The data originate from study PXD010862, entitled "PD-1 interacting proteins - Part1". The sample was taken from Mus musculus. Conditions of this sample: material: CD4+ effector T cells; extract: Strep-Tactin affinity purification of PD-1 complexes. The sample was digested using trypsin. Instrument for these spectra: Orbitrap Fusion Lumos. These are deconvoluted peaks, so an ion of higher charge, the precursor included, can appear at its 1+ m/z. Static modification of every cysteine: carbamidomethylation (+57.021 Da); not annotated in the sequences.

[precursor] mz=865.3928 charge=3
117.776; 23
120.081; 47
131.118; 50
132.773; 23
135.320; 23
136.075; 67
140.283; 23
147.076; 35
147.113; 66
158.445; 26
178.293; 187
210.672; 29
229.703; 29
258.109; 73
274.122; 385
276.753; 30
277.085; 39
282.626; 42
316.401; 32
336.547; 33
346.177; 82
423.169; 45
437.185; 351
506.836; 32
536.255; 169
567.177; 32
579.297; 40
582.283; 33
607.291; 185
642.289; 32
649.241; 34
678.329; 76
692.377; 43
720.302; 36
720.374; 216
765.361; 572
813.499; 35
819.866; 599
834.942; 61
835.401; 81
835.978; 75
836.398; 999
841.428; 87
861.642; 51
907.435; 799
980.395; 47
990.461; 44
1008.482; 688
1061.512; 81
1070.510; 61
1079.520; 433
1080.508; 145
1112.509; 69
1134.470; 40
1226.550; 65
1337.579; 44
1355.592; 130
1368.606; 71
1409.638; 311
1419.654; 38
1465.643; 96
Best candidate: LCYVALDFEQEM[Oxidation]ATAASSSS[Formyl]LEK
Conf.: outside chance
Alternative assignments: LCYVALDFEQEM[Oxidation]ATAASS[Formyl]SSLEK (outside chance); LCYVALDFEQEM[Oxidation]ATAASSS[Formyl]SLEK (outside chance)
Positional isomers that this scan does not fully resolve.
Measured neutral mass: 2593.157 Da
Peak annotations (best match):
117.776; 23 <?>
120.081; 47 <immonium F>
131.118; 50 <?>
132.773; 23 <?>
135.320; 23 <?>
136.075; 67 <immonium Y>
140.283; 23 <?>
147.076; 35 <?>
147.113; 66 <y1>
158.445; 26 <?>
178.293; 187 <?>
210.672; 29 <?>
229.703; 29 <?>
258.109; 73 <internal EQ>
274.122; 385 <b2>
276.753; 30 <?>
277.085; 39 <internal EM[Oxidation]>
282.626; 42 <?>
316.401; 32 <?>
336.547; 33 <?>
346.177; 82 <?>
423.169; 45 <internal CYV>
437.185; 351 <b3>
506.836; 32 <?>
536.255; 169 <b4>
567.177; 32 <?>
579.297; 40 <a5>
582.283; 33 <?>
607.291; 185 <b5>
642.289; 32 <?>
649.241; 34 <?>
678.329; 76 <y6>
692.377; 43 <a6>
720.302; 36 <?>
720.374; 216 <b6>
765.361; 572 <y7>
813.499; 35 <?>
819.866; 599 <?>
834.942; 61 <?>
835.401; 81 <b7>
835.978; 75 <?>
836.398; 999 <y8>
841.428; 87 <?>
861.642; 51 <?>
907.435; 799 <y9>
980.395; 47 <?>
990.461; 44 <?>
1008.482; 688 <y10>
1061.512; 81 <y11-18>
1070.510; 61 <?>
1079.520; 433 <y11>
1080.508; 145 <?>
1112.509; 69 <?>
1134.470; 40 <?>
1226.550; 65 <y12>
1337.579; 44 <y13-18>
1355.592; 130 <y13>
1368.606; 71 <b11>
1409.638; 311 <?>
1419.654; 38 <y14-64>
1465.643; 96 <y14-18>